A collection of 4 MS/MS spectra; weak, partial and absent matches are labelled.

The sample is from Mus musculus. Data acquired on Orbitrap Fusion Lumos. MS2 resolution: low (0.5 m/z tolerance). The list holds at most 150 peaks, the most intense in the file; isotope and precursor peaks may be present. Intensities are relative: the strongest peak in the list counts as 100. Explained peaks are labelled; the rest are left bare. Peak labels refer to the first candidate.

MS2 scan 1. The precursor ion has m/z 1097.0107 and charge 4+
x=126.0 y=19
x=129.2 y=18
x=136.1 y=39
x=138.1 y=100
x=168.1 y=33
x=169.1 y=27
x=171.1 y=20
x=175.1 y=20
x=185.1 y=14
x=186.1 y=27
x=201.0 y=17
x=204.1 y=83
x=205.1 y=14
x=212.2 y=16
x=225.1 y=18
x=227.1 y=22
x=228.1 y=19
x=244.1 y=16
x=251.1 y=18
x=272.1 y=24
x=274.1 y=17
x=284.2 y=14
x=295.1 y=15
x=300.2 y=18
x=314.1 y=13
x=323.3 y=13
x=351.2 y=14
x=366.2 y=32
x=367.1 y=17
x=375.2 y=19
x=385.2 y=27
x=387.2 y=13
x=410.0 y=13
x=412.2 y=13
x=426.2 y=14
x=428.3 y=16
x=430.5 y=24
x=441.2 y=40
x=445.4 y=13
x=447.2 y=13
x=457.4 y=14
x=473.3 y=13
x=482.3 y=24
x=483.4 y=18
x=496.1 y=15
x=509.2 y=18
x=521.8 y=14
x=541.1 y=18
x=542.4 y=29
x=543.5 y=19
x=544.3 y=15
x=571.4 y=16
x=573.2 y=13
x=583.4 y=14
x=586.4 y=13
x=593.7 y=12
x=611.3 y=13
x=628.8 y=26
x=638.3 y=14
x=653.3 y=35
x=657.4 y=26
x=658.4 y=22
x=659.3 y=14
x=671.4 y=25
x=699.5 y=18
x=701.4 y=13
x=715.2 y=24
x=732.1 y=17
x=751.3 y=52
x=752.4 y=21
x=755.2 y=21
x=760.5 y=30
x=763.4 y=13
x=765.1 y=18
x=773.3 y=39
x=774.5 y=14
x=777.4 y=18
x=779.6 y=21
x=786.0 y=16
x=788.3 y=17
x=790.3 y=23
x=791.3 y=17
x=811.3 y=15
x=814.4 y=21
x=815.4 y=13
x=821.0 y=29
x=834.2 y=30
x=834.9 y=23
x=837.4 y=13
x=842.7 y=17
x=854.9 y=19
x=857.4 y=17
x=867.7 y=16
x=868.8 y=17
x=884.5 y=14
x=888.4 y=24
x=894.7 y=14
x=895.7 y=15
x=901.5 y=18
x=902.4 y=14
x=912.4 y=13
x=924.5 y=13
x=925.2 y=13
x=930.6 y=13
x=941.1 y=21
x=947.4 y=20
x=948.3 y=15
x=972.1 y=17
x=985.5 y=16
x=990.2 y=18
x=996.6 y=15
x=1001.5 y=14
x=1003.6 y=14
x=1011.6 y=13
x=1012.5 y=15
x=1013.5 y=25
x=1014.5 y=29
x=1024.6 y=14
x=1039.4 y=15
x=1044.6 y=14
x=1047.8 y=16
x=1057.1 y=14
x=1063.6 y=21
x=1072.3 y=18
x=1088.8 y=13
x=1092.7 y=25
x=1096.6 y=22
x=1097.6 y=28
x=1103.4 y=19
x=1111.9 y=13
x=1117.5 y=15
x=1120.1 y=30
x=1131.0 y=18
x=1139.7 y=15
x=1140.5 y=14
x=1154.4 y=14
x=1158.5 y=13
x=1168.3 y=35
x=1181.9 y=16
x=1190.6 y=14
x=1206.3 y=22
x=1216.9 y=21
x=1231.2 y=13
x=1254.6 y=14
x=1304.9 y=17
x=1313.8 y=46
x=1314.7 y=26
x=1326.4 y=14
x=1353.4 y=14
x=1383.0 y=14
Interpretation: unidentified

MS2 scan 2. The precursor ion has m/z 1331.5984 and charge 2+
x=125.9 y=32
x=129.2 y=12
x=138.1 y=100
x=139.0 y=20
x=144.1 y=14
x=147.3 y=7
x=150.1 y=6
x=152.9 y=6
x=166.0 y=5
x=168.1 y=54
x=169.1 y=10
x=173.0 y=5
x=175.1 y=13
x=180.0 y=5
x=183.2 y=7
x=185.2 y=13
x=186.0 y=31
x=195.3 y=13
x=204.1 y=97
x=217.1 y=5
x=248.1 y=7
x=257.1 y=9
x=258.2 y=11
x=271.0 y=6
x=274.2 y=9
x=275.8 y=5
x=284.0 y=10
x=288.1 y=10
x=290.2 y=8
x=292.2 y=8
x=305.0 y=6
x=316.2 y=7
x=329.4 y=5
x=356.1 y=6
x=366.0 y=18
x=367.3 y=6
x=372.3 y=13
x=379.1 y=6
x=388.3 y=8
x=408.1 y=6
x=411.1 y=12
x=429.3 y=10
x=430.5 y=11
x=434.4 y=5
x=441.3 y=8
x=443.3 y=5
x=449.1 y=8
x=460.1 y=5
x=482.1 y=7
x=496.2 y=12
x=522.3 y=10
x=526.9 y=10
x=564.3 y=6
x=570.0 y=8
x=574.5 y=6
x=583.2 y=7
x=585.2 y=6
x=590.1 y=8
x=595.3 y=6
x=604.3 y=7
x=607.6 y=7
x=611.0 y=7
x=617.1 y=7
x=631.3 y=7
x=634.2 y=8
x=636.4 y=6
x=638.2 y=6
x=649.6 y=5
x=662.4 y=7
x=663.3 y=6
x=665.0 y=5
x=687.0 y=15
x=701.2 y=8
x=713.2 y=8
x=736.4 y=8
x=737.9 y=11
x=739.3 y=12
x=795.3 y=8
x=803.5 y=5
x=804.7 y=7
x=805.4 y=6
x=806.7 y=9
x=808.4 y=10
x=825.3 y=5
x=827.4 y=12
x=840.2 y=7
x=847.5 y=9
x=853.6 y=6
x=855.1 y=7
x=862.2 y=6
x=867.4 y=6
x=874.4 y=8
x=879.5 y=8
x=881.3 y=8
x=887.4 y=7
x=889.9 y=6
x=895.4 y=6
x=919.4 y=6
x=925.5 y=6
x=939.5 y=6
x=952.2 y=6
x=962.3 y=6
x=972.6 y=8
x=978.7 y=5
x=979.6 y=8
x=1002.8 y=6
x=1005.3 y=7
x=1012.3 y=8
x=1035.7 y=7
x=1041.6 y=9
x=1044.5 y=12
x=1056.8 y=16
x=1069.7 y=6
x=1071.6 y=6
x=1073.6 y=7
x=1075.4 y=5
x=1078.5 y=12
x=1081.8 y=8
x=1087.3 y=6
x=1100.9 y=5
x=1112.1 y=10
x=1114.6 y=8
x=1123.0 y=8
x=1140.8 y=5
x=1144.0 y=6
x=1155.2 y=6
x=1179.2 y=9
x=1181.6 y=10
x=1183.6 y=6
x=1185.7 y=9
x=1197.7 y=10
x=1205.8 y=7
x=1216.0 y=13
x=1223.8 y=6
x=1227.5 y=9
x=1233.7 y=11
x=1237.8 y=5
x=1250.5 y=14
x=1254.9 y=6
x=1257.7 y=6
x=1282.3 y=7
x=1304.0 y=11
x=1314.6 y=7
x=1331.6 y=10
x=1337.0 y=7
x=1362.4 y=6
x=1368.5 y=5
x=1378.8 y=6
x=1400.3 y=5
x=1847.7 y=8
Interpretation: no peptide assigned

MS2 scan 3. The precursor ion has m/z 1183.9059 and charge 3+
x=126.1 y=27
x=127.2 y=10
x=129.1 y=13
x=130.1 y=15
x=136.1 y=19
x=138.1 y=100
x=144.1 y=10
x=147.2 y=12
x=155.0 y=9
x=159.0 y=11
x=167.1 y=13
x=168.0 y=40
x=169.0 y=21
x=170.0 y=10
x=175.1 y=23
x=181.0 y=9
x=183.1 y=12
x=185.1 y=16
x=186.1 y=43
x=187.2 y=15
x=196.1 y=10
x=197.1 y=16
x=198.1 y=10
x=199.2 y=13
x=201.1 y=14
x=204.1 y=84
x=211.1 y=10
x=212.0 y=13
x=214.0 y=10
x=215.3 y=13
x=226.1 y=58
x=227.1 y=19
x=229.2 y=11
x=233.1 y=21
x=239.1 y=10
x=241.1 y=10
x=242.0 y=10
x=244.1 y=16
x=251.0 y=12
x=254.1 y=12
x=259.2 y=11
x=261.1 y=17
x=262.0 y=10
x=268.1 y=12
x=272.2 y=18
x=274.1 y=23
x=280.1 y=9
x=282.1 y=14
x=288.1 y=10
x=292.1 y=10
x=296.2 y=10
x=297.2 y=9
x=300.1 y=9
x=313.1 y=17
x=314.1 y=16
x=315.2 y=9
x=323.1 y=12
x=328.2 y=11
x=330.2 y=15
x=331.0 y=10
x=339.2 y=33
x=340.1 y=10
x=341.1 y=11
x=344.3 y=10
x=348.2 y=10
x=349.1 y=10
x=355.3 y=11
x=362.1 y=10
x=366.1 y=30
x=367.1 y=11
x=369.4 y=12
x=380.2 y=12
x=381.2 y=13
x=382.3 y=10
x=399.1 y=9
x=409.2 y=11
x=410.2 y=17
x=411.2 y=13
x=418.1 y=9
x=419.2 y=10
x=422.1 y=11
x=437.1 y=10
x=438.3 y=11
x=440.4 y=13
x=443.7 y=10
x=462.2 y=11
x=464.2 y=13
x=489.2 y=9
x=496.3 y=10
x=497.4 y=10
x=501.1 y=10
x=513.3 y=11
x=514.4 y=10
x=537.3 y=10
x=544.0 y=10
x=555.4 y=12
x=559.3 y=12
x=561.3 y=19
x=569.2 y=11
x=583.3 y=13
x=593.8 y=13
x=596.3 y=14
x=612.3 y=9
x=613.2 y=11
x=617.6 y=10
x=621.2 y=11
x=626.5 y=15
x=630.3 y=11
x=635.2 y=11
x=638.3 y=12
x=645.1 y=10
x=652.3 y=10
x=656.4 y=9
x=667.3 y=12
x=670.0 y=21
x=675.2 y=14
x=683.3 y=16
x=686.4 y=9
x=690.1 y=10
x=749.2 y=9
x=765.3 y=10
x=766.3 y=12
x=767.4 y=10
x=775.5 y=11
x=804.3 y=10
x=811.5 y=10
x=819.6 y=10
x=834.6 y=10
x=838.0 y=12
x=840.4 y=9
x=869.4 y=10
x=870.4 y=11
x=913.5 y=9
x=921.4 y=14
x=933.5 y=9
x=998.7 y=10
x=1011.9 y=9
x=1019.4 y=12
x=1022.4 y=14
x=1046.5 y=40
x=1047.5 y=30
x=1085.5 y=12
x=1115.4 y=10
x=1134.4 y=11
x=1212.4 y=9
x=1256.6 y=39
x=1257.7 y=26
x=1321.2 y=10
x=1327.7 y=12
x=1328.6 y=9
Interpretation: unknown

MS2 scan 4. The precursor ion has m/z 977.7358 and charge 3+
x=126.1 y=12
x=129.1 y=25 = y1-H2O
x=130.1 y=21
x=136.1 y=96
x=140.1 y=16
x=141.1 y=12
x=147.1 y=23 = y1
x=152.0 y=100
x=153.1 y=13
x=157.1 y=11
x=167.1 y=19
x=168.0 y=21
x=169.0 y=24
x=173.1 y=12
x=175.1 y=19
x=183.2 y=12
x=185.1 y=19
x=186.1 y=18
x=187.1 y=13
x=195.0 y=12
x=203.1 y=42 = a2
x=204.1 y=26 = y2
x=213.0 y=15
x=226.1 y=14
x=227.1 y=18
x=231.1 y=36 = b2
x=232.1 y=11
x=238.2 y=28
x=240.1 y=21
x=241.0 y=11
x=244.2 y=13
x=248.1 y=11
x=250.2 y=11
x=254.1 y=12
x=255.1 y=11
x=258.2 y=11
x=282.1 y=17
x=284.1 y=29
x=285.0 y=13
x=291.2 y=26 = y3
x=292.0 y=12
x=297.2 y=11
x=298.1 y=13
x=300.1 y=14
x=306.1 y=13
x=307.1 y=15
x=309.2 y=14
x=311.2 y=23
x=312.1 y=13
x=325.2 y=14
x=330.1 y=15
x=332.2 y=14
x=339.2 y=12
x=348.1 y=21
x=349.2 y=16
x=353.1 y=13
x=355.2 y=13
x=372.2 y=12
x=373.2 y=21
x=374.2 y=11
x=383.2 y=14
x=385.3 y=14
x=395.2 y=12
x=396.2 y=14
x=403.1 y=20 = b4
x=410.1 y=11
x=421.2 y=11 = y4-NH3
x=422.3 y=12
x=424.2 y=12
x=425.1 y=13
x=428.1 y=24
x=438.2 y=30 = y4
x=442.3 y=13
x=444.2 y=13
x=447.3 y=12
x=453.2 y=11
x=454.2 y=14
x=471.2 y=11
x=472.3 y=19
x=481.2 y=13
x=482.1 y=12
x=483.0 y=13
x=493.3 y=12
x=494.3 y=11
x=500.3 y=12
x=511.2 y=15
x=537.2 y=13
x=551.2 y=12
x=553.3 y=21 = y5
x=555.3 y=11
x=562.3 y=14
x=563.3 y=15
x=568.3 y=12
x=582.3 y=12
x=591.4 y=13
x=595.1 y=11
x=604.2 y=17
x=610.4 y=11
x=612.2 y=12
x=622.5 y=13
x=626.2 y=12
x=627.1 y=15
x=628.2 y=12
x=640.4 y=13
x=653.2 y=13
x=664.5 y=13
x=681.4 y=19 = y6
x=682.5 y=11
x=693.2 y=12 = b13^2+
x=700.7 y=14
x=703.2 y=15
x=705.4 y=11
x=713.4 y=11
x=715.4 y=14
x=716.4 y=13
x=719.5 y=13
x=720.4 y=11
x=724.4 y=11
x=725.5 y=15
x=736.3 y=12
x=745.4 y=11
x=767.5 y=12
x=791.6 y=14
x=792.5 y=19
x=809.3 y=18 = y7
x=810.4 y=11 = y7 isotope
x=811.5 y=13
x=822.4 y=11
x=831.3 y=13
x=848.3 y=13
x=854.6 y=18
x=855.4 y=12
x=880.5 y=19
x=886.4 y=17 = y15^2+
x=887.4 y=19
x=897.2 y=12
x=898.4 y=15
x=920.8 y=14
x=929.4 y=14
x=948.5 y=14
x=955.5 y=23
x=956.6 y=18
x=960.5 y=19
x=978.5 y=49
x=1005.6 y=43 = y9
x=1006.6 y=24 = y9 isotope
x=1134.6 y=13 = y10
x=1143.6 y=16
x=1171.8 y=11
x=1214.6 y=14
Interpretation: TEGDS[Phospho]PAAALS[Phospho]PQM[Oxidation]HQEPVQQDFSGK
Probability correct: 0.98
Not ruled out: nothing close
Modifications: phosphorylation on S5, phosphorylation on S11 and oxidation on M14; Calculated mass: 2930.1831 Da; Error: +0.8 ppm; Protein: Ankyrin-2 (Ank2, Q8C8R3); Species: Mus musculus